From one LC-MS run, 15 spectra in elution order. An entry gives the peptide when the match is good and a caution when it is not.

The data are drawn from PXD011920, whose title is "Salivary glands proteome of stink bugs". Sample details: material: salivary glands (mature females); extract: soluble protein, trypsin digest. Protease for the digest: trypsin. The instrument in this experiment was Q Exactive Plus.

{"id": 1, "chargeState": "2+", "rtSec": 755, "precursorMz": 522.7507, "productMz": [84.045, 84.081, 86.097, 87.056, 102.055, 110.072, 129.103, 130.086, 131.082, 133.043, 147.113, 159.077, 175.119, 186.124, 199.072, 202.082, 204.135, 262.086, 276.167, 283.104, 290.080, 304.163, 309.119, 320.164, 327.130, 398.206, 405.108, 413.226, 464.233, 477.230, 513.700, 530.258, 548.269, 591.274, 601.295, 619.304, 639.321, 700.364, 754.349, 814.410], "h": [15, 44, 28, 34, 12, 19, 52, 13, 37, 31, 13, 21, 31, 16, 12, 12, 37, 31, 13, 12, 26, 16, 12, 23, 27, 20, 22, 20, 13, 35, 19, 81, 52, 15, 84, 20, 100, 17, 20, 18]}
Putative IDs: {"ETNVAPEER": "99%"}
Share of listed intensity explained: 30%; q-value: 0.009
Fragment ions: 84.045 is immonium E-H2O; 87.056 is immonium N; 102.055 is a1; 175.119 is y1; 304.163 is y2; 327.130 is b3-H2O; 530.258 is y4; 601.295 is y5; 700.364 is y6; 814.410 is y7

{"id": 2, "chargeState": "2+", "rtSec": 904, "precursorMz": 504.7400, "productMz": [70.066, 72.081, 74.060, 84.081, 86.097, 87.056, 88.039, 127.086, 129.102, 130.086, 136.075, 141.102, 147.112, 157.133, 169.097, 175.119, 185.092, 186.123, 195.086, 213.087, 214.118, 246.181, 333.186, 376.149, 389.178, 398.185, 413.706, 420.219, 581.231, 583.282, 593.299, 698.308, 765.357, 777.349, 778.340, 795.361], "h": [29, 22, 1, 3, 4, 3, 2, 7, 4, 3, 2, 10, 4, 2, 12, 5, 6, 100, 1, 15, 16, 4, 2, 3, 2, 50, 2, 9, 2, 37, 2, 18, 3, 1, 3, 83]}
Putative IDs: {"NVPDYSASR": "99%"}
Share of listed intensity explained: 87%; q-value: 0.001
Fragment ions: 70.066 is immonium P; 72.081 is immonium V; 87.056 is a1; 88.039 is immonium D; 136.075 is immonium Y; 175.119 is y1; 185.092 is internal PD-CO; 186.123 is a2; 213.087 is internal PD; 214.118 is b2; 333.186 is y3; 376.149 is internal PDY; 389.178 is y7-H2O²⁺; 398.185 is y7²⁺; 420.219 is y4; 583.282 is y5; 698.308 is y6; 777.349 is y7-H2O; 778.340 is y7-NH3; 795.361 is y7

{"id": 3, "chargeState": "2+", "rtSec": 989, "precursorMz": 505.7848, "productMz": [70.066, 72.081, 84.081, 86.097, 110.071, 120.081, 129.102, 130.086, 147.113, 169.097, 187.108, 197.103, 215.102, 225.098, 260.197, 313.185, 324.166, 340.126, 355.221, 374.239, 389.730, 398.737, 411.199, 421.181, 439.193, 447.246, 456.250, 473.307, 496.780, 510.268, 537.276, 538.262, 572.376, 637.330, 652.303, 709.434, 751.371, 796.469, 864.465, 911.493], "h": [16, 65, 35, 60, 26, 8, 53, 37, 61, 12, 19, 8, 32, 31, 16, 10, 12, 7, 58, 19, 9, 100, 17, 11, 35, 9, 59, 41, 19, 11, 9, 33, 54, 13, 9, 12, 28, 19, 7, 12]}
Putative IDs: {"VDSHVVNIK": "99%"}
Share of listed intensity explained: 94%; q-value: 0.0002
Fragment ions: 72.081 is immonium V; 84.081 is immonium K-NH3; 86.097 is immonium L/I; 110.071 is immonium H; 129.102 is y1-H2O; 130.086 is y1-NH3; 147.113 is y1; 187.108 is a2; 197.103 is internal SH-CO; 215.102 is b2; 225.098 is internal SH; 260.197 is y2; 313.185 is internal VVN; 324.166 is internal SHV; 340.126 is internal DSH; 355.221 is y6²⁺; 374.239 is y3; 389.730 is y7-H2O²⁺; 398.737 is y7²⁺; 411.199 is a4; 421.181 is b4-H2O; 439.193 is b4; 447.246 is y8-H2O²⁺; 456.250 is y8²⁺; 473.307 is y4; 496.780 is precursor-H2O²⁺; 510.268 is a5; 538.262 is b5; 572.376 is y5; 637.330 is b6; 709.434 is y6; 751.371 is b7; 796.469 is y7; 911.493 is y8

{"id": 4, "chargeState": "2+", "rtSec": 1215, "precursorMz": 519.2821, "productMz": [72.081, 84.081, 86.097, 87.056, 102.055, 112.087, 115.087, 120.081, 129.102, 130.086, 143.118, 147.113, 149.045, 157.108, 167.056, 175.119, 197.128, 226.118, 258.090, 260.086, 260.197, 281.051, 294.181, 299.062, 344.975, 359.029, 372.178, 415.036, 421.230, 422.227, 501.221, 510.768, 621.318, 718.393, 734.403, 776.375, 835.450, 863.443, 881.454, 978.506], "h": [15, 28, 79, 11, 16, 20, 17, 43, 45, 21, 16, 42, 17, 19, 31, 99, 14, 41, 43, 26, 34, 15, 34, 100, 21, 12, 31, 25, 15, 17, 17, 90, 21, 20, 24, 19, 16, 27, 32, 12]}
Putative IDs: {"RYVAMLER": "99%"}
Share of listed intensity explained: 39%; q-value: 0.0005
Fragment ions: 72.081 is immonium V; 86.097 is immonium L/I; 102.055 is immonium E; 112.087 is immonium R-NH3; 157.108 is y1-H2O; 175.119 is y1; 510.768 is precursor-NH3²⁺; 621.318 is b5; 718.393 is y6; 734.403 is b6; 835.450 is a7; 863.443 is b7; 881.454 is y7

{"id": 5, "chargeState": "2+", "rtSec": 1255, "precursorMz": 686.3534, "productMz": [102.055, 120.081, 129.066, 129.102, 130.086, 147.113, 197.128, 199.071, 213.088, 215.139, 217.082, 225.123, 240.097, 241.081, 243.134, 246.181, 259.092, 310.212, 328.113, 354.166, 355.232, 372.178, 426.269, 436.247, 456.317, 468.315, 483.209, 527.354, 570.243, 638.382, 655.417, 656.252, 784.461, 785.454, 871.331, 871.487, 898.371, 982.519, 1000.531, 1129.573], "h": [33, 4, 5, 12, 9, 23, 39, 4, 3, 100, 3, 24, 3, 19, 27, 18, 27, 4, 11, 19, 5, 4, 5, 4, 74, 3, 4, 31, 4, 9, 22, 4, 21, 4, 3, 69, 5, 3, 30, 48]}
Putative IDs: {"EIEESEQAPIVK": "99%"}
Share of listed intensity explained: 88%; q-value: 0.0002
Fragment ions: 102.055 is a1; 129.102 is y1-H2O; 130.086 is y1-NH3; 147.113 is y1; 199.071 is internal ES-H2O; 215.139 is a2; 217.082 is internal ES; 225.123 is b2-H2O; 241.081 is internal EE-H2O; 243.134 is b2; 246.181 is y2; 259.092 is internal EE; 310.212 is internal PIV; 354.166 is b3-H2O; 372.178 is b3; 436.247 is y8²⁺; 456.317 is y4; 483.209 is b4-H2O; 527.354 is y5; 570.243 is b5-H2O; 638.382 is y6-NH3; 655.417 is y6; 784.461 is y7; 871.487 is y8; 898.371 is b8-H2O; 982.519 is y9-H2O; 1000.531 is y9; 1129.573 is y10

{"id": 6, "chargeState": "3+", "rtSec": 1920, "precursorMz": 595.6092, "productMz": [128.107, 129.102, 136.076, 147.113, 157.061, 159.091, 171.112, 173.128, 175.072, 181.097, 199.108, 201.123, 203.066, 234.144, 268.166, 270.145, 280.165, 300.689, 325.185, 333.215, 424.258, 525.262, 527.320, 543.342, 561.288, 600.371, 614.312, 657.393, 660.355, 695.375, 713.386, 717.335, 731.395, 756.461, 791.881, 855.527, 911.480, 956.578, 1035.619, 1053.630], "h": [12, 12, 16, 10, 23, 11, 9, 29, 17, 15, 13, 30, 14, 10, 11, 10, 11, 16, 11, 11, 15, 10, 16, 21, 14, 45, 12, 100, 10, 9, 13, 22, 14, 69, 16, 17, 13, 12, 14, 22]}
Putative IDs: {"SDFDNKEENYPLWK": "60%"}
Fragment ions: 129.102 is y1-H2O; 136.076 is immonium Y; 147.113 is y1; 159.091 is immonium W; 175.072 is a2; 203.066 is b2; 791.881 is y12²⁺

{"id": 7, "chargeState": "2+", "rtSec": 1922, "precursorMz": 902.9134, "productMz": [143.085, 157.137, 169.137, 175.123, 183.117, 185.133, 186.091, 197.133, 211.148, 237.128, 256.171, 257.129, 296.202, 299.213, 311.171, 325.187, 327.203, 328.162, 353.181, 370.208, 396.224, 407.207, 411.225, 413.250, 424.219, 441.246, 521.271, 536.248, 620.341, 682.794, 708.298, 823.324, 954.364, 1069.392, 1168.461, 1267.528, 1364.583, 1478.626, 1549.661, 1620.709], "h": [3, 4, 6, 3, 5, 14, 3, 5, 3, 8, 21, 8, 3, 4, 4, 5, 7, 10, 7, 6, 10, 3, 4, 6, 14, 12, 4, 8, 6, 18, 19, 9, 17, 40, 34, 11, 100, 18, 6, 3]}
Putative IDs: {"IAAANPVVDMDGDEMTR": "99%"}
Share of listed intensity explained: 75%; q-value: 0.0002
Fragment ions: 311.171 is internal NPV; 327.203 is b4; 328.162 is internal AAAN; 407.207 is y3; 411.225 is internal PVVD; 413.250 is a5; 424.219 is b5-NH3; 441.246 is b5; 521.271 is b6-NH3; 536.248 is y4; 620.341 is b7-NH3; 682.794 is y12²⁺; 708.298 is y6; 823.324 is y7; 954.364 is y8; 1069.392 is y9; 1168.461 is y10; 1267.528 is y11; 1364.583 is y12; 1478.626 is y13; 1549.661 is y14; 1620.709 is y15

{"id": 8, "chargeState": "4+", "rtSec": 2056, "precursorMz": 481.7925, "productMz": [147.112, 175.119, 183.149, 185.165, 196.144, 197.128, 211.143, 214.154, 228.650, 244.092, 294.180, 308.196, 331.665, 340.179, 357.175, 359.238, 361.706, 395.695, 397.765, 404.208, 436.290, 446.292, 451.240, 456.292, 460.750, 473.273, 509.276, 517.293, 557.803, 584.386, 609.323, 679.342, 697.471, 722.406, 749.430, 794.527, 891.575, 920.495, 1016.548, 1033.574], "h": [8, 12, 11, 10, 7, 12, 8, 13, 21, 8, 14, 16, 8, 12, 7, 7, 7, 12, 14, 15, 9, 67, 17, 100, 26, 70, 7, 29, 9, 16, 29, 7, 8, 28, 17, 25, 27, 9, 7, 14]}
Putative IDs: {"KQGHLDQLLPPLKPLAR": "99%"}
Share of listed intensity explained: 68%; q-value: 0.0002
Fragment ions: 175.119 is y1; 183.149 is internal LP-CO; 211.143 is internal LP; 228.650 is y4²⁺; 244.092 is internal DQ; 308.196 is internal LPP; 331.665 is b6-NH3²⁺; 340.179 is b6²⁺; 357.175 is internal LDQ; 359.238 is y3; 395.695 is b7-NH3²⁺; 397.765 is y7²⁺; 404.208 is b7²⁺; 436.290 is internal PPLK; 446.292 is y8²⁺; 451.240 is b4; 456.292 is y4; 460.750 is b8²⁺; 517.293 is b9²⁺; 584.386 is y5; 697.471 is y6; 794.527 is y7; 891.575 is y8; 920.495 is b8; 1016.548 is b9-NH3; 1033.574 is b9

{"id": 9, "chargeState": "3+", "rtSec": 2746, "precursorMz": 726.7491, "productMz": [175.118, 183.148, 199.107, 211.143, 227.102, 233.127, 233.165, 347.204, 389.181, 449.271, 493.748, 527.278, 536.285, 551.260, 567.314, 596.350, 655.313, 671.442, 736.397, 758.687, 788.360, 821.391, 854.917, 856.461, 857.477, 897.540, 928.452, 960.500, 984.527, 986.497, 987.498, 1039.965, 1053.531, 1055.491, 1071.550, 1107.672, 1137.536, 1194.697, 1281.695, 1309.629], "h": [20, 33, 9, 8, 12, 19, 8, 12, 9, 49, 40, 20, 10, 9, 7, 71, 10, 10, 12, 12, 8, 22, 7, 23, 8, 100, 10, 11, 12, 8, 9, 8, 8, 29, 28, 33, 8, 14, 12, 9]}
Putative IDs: {"RLPTQPYQSPIPELNLIAK": "90%"}
Share of listed intensity explained: 67%; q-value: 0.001
Fragment ions: 175.118 is b3-H2O²⁺; 183.148 is internal LP-CO; 199.107 is internal PT; 211.143 is internal LP; 227.102 is internal PE; 347.204 is b6²⁺; 389.181 is internal QPY; 449.271 is y8²⁺; 527.278 is b9-H2O²⁺; 536.285 is b9²⁺; 567.314 is internal PELNL; 596.350 is b5; 671.442 is y6; 856.461 is b7; 897.540 is y8; 984.527 is b8; 1053.531 is b9-H2O; 1071.550 is b9; 1107.672 is y10; 1194.697 is y11; 1281.695 is b11

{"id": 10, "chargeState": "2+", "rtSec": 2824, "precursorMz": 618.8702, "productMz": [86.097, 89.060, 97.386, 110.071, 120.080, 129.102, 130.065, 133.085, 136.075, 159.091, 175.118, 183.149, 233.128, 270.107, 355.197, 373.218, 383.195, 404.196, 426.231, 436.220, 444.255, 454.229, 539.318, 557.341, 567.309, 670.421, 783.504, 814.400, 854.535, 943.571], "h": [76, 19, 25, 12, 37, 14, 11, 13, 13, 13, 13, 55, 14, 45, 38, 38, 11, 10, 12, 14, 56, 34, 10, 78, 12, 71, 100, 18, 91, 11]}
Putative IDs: {"DGPIALILAPTR": "99%"}
Share of listed intensity explained: 72%; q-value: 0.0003
Fragment ions: 86.097 is immonium L/I; 175.118 is y1; 270.107 is b3; 355.197 is a4; 373.218 is y3; 383.195 is b4; 426.231 is a5; 436.220 is b5-H2O; 444.255 is y4; 454.229 is b5; 539.318 is a6; 557.341 is y5; 567.309 is b6; 670.421 is y6; 783.504 is y7; 854.535 is y8

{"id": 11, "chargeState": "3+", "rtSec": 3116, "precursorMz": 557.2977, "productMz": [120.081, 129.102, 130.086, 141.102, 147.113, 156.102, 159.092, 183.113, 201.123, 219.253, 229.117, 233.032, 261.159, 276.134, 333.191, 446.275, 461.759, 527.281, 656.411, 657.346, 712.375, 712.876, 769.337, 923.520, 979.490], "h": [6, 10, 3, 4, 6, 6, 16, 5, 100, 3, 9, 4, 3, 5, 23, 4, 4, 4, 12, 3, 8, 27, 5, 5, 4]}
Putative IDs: {"DIQFLMHEPIIWK": "99%"}
Share of listed intensity explained: 86%; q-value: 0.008
Fragment ions: 120.081 is immonium F; 129.102 is y1-H2O; 130.086 is y1-NH3; 147.113 is y1; 159.092 is immonium W; 201.123 is a2; 229.117 is b2; 261.159 is internal FL; 276.134 is internal QF; 333.191 is y2; 446.275 is y3; 461.759 is y7²⁺; 527.281 is y8²⁺; 656.411 is y5; 712.375 is y11-H2O²⁺; 712.876 is y11-NH3²⁺

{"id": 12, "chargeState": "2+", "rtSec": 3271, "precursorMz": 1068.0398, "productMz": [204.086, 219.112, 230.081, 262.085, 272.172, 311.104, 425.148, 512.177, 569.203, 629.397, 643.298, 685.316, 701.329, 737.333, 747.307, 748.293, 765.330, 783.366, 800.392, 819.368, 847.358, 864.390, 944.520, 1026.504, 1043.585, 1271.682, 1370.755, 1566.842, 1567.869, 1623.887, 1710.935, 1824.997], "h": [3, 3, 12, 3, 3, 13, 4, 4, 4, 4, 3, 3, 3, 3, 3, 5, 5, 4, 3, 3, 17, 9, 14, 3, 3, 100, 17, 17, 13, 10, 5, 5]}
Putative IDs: {"YM[+15.9949]NSGPVVPMVWEGLNVVK": "99%"}
Share of listed intensity explained: 83%; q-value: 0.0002
Fragment ions: 262.085 is internal M[+15.9949]N; 311.104 is b2; 425.148 is b3; 512.177 is b4; 569.203 is b5; 629.397 is y6; 701.329 is b7-CH4SO; 747.307 is b7-H2O; 748.293 is b7-NH3; 765.330 is b7; 800.392 is b8-CH4SO; 847.358 is b8-NH3; 864.390 is b8; 944.520 is y8; 1043.585 is y9; 1271.682 is y11; 1370.755 is y12; 1566.842 is y14; 1623.887 is y15; 1710.935 is y16; 1824.997 is y17

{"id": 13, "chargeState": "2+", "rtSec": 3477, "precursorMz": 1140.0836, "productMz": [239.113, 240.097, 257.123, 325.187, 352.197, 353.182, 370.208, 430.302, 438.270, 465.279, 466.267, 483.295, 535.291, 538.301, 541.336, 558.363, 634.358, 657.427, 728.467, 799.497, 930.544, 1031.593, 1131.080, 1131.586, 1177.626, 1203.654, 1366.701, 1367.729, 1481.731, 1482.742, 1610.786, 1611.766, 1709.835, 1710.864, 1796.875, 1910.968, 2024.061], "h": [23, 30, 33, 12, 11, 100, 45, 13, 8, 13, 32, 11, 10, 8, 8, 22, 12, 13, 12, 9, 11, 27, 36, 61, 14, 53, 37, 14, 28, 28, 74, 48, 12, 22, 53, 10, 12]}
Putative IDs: {"QQLLSVEDYGDTMAAVQGLLK": "99%"}
Share of listed intensity explained: 82%; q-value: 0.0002
Fragment ions: 239.113 is b2-H2O; 240.097 is b2-NH3; 257.123 is b2; 352.197 is b3-H2O; 353.182 is b3-NH3; 370.208 is b3; 430.302 is y4; 465.279 is b4-H2O; 466.267 is b4-NH3; 483.295 is b4; 541.336 is y5-NH3; 558.363 is y5; 657.427 is y6; 728.467 is y7; 799.497 is y8; 930.544 is y9; 1031.593 is y10; 1131.080 is precursor-H2O²⁺; 1131.586 is precursor-NH3²⁺; 1203.654 is y12; 1366.701 is y13; 1481.731 is y14; 1482.742 is y14+i; 1610.786 is y15; 1709.835 is y16; 1796.875 is y17

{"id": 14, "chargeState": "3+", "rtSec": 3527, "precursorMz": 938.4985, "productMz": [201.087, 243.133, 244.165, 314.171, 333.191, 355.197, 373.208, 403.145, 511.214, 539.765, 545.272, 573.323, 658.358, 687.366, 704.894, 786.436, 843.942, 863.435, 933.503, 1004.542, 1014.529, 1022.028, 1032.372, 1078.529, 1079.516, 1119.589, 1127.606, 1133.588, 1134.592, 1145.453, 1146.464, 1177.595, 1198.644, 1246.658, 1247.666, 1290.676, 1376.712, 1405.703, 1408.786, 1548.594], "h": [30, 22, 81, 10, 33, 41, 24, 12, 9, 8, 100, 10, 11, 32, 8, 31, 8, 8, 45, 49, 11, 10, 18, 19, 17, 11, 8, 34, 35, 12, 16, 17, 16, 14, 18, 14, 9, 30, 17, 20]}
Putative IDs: {"ASQPGAHTLSGAVIDPIALNELIPDWK": "90%"}
Share of listed intensity explained: 35%; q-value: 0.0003
Fragment ions: 333.191 is y2; 539.765 is b12²⁺; 545.272 is y4; 658.358 is y5; 704.894 is y12²⁺; 843.942 is b18²⁺; 863.435 is b9; 1014.529 is y8; 1022.028 is b21²⁺; 1078.529 is b12; 1127.606 is y9; 1177.595 is b13; 1198.644 is y10; 1290.676 is b14; 1405.703 is b15; 1408.786 is y12

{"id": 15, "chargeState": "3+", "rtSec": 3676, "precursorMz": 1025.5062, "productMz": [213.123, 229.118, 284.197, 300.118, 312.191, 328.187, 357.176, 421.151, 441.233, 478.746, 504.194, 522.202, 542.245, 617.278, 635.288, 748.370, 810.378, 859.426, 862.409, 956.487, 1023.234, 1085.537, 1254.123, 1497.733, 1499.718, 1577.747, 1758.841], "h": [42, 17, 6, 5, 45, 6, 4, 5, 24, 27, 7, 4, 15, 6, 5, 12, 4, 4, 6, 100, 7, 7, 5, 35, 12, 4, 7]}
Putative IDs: {"[+42.0106]-AVVEQPC[+57.0215]YTLINFPSDLEPPNEMQLK": "90%"}
Share of listed intensity explained: 89%; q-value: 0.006
Fragment ions: 213.123 is b2; 229.118 is internal VE; 284.197 is a3; 300.118 is internal PSD; 312.191 is b3; 328.187 is internal VVE; 357.176 is internal VEQ; 421.151 is internal PC[+57.0215]Y; 441.233 is b4; 478.746 is y8²⁺; 522.202 is internal PC[+57.0215]YT; 542.245 is internal PSDLE; 635.288 is internal PC[+57.0215]YTL; 748.370 is internal PC[+57.0215]YTLI; 859.426 is y7; 956.487 is y8; 1085.537 is y9; 1497.733 is y13; 1577.747 is b13; 1758.841 is y15